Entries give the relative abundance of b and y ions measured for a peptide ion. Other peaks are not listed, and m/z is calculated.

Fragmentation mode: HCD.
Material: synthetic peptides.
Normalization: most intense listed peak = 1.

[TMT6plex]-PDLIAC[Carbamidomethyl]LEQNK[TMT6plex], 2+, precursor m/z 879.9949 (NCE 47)
376.276|0.10 [y1];
442.250|1.00 [b2];
490.319|0.05 [y2];
555.334|0.25 [b3];
618.377|0.03 [y3];
668.418|0.11 [b4];
739.455|0.06 [b5];
747.420|0.01 [y4];
899.486|0.03 [b6]

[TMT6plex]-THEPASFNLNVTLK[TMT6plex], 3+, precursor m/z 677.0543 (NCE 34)
299.163|0.06 [b3(2+)];
331.218|0.02 [b1];
347.690|0.12 [b4(2+)];
376.276|0.44 [y1];
383.208|0.20 [b5(2+)];
426.724|0.22 [b6(2+)];
468.277|0.11 [b2];
489.360|0.41 [y2];
500.258|0.10 [b7(2+)];
557.280|0.97 [b8(2+)];
590.407|1.00 [y3];
597.319|0.46 [b3];
613.822|0.44 [b9(2+)];
670.843|0.27 [b10(2+)];
689.476|0.32 [y4];
694.372|0.01 [b4];
720.378|0.11 [b11(2+)];
765.409|0.13 [b5];
803.519|0.36 [y5];
852.441|0.08 [b6];
916.603|0.06 [y6];
999.510|0.05 [b7];
1030.646|0.03 [y7];
1113.553|0.09 [b8];
1226.637|0.03 [b9];
1340.680|0.01 [b10]

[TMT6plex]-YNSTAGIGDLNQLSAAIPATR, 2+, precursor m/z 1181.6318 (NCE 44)
175.119|0.82 [y1];
276.167|0.13 [y2];
347.204|0.05 [y3];
393.234|0.76 [b1];
444.257|1.00 [y4];
507.276|0.72 [b2];
557.341|0.13 [y5];
594.308|0.59 [b3];
628.378|0.14 [y6];
695.356|0.58 [b4];
699.415|0.16 [y7];
766.393|0.53 [b5];
786.447|0.16 [y8];
823.415|0.89 [b6];
899.531|0.12 [y9];
936.499|0.29 [b7];
993.520|0.09 [b8];
1027.589|0.07 [y10];
1108.547|0.57 [b9];
1141.632|0.06 [y11];
1221.631|0.09 [b10];
1254.716|0.36 [y12];
1335.674|0.09 [b11];
1426.765|0.07 [y14];
1596.870|0.04 [y16]

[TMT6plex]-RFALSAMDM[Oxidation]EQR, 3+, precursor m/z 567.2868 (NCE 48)
175.119|1.00 [y1];
193.639|0.24 [b1(2+)];
267.173|0.07 [b2(2+)];
302.692|0.10 [b3(2+)];
303.178|0.43 [y2];
359.234|0.07 [b4(2+)];
386.271|0.12 [b1];
402.750|0.29 [b5(2+)];
432.220|0.10 [y3];
438.269|0.22 [b6(2+)];
503.789|0.08 [b7(2+)];
533.340|0.05 [b2];
561.302|0.43 [b8(2+)];
604.377|0.07 [b3];
717.461|0.05 [b4];
804.493|0.08 [b5];
875.530|0.08 [b6];
1121.598|0.04 [b8]

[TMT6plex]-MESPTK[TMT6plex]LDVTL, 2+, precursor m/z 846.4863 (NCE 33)
233.150|0.01 [y2];
361.211|0.08 [b1];
490.253|0.13 [b2];
566.825|0.07 [b6(2+)];
577.285|0.09 [b3];
623.367|0.10 [b7(2+)];
680.881|1.00 [b8(2+)];
730.415|0.33 [b9(2+)];
780.939|0.23 [b10(2+)];
917.587|0.01 [y6];
1115.687|0.06 [y8];
1202.719|0.06 [y9];
1331.762|0.03 [y10]

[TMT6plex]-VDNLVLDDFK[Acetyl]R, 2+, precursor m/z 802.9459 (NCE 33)
175.119|0.42 [y1];
329.239|0.33 [b1];
345.224|0.04 [y2];
444.266|0.74 [b2];
492.293|1.00 [y3];
558.308|0.20 [b3];
607.320|0.73 [y4];
671.393|0.28 [b4];
722.347|0.10 [y5];
770.461|0.36 [b5];
835.431|0.14 [y6];
883.545|0.13 [b6];
934.499|0.13 [y7];
998.572|0.35 [b7];
1047.583|0.06 [y8];
1113.599|0.35 [b8];
1161.626|0.24 [y9];
1260.667|0.07 [b9];
1276.653|0.17 [y10];
1430.773|0.06 [b10]

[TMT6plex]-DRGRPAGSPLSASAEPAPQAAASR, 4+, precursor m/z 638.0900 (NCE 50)
175.119|0.45 [y1];
251.153|0.02 [b2(2+)];
262.151|0.11 [y2];
313.849|0.02 [b7(3+)];
333.188|0.14 [y3];
342.860|0.08 [b8(3+)];
345.197|0.23 [b1];
350.690|0.15 [y7(2+)];
357.714|0.04 [b4(2+)];
375.211|0.17 [b9(3+)];
386.209|0.02 [y8(2+)];
404.225|0.29 [y4];
406.240|0.01 [b5(2+)];
412.905|0.07 [b10(3+)];
441.759|0.04 [b6(2+)];
441.916|0.06 [b11(3+)];
465.595|0.01 [b12(3+)];
470.270|0.06 [b7(2+)];
475.262|0.77 [y5];
501.298|0.07 [b2];
513.786|0.19 [b8(2+)];
518.285|0.02 [b14(3+)];
558.320|0.05 [b3];
561.299|0.03 [b15(3+)];
562.312|0.13 [b9(2+)];
603.321|0.49 [y6];
618.854|0.23 [b10(2+)];
662.370|0.25 [b11(2+)];
697.889|0.13 [b12(2+)];
700.374|1.00 [y7];
714.421|0.06 [b4];
741.405|0.14 [b13(2+)];
771.411|0.18 [y8];
776.923|0.06 [b14(2+)];
841.445|0.04 [b15(2+)];
868.464|0.57 [y9];
939.532|0.02 [b7];
997.506|0.02 [y10]